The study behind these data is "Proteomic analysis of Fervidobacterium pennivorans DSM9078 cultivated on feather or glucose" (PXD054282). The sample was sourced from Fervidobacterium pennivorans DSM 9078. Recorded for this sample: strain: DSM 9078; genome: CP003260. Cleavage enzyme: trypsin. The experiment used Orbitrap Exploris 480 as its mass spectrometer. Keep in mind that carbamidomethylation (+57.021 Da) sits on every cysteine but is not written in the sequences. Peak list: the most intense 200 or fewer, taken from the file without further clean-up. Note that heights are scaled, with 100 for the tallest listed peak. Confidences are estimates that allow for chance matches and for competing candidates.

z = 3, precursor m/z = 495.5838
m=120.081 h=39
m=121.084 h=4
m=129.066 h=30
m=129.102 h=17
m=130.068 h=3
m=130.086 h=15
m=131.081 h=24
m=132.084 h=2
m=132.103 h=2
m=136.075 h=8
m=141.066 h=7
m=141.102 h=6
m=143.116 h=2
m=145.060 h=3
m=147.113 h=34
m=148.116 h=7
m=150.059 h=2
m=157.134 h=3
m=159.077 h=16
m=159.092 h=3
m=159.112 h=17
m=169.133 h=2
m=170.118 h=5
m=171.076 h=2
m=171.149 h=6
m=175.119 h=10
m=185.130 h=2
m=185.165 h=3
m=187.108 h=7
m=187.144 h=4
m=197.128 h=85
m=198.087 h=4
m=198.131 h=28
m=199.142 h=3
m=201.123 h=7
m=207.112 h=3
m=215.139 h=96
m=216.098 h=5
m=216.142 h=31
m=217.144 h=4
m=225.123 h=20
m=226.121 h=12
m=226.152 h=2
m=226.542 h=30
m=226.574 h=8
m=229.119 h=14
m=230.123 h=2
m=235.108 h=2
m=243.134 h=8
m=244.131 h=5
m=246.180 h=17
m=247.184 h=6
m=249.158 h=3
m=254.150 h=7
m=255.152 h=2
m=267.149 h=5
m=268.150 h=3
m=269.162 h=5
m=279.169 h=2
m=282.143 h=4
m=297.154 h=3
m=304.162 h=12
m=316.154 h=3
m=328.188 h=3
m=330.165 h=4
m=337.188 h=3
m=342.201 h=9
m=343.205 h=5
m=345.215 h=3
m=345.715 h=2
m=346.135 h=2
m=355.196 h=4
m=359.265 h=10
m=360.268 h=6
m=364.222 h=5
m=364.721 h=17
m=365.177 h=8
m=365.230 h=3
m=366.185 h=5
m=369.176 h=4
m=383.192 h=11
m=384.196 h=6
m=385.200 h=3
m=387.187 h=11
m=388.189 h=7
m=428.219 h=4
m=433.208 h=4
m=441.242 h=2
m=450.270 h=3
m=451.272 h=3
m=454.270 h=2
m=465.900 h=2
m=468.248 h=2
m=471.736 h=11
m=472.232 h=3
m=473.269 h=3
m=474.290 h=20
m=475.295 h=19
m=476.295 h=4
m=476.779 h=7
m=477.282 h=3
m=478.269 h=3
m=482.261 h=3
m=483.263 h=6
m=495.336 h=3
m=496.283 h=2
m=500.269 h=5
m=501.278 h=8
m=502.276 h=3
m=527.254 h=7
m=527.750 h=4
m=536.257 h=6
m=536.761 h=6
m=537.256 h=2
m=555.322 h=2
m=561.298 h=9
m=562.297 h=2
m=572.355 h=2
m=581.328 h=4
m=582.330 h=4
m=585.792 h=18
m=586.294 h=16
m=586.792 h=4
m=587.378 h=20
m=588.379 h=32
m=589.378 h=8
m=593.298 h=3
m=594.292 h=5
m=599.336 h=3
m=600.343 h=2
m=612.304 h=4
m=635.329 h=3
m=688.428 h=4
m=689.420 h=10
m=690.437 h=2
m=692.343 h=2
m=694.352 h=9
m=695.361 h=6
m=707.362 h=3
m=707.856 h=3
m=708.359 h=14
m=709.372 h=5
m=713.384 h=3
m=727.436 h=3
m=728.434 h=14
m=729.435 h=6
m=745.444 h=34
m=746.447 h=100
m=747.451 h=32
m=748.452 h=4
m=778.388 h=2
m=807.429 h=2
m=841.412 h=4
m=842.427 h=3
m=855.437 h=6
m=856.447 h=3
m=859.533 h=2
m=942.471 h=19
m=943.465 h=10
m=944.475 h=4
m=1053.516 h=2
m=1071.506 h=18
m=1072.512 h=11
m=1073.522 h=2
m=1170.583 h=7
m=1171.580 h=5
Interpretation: AGSVVESFFKEER
How sure: 0.99
Modified residues: none
Formula: C66H101N17O22
Theoretical neutral mass: 1483.7307 Da
Precursor mass error: -0.8 ppm
Explained intensity: 19%
Bonds covered: 12 of 12
Source protein: Oligoendopeptidase F (Ferpe_1520, H9UDJ5)
Position in protein: 315-327
Order not fixed by the main ion series: none
Fragment matches:
120.081,imm F
121.084,imm F iso1
129.066,b2
130.068,b2 iso1
175.119,y1
198.087,b3-H2O
216.098,b3
297.154,b4-H2O
304.162,y2
428.219,y6 2+
433.208,y3
471.736,y7 2+
527.254,y8-H2O 2+
536.257,y8 2+
536.761,y8 2+ iso1
561.298,y4
562.297,y4 iso1
585.792,y9 2+
586.294,y9 2+ iso1
586.792,y9 2+ iso2
612.304,b7-H2O
635.329,y10 2+
707.362,y12 2+
708.359,y5
855.437,y6
856.447,y6 iso1
942.471,y7
1071.506,y8
1072.512,y8 iso1
1073.522,y8 iso2
1170.583,y9
1171.580,y9 iso1
Likely co-fragmented peptide: EIGTLDLVK, 2+, precursor 494.29. Ions: y1 147.113, b2 243.134, y2 246.180, y3 359.265, y4 474.290, y5 587.378, y6 688.428, y7 745.444